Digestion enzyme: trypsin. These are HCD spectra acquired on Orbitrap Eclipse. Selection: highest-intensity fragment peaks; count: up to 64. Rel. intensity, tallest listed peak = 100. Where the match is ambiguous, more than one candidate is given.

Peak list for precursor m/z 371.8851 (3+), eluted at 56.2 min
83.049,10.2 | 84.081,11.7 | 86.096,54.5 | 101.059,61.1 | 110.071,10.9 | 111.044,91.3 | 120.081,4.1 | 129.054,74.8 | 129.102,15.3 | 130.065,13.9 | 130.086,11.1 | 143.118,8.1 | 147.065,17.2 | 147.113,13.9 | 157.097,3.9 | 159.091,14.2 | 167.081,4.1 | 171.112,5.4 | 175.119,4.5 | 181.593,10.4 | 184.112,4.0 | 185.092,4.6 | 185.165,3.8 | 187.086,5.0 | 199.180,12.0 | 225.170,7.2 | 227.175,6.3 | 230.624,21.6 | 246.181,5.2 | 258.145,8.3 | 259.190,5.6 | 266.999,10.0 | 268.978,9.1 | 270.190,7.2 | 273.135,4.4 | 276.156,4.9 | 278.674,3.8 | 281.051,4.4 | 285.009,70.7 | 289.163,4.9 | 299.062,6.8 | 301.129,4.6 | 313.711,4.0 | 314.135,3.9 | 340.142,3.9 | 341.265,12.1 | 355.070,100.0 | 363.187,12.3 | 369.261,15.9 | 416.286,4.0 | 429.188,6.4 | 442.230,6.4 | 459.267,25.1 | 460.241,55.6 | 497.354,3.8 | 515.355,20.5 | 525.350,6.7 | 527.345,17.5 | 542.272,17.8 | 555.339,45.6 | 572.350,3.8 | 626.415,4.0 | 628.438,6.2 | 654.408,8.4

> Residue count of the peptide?
9 amino acid residues.

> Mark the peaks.
K-NH3 immonium at 84.081, L/I immonium at 86.096, y1-H2O at 129.102, y1-NH3 at 130.086, y1 at 147.113, W immonium at 159.091, y4++ at 230.624, y2-H2O at 258.145, b2 at 270.190, y2 at 276.156, int. PSE at 314.135, a3 at 341.265, y3 at 363.187, b3 at 369.261, y4-H2O at 442.230, y4 at 460.241, a4 at 527.345, b4 at 555.339, a5 at 626.415, b5 at 654.408

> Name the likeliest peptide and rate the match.
  RLVWVPSEK | high

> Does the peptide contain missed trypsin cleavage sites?
1, located after R1.

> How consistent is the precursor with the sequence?
The m/z calculates to 371.8854, so the error is -0.7 ppm.

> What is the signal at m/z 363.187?
Identity of m/z 363.187: y3 - the last 3 residues (SEK), charge 1+.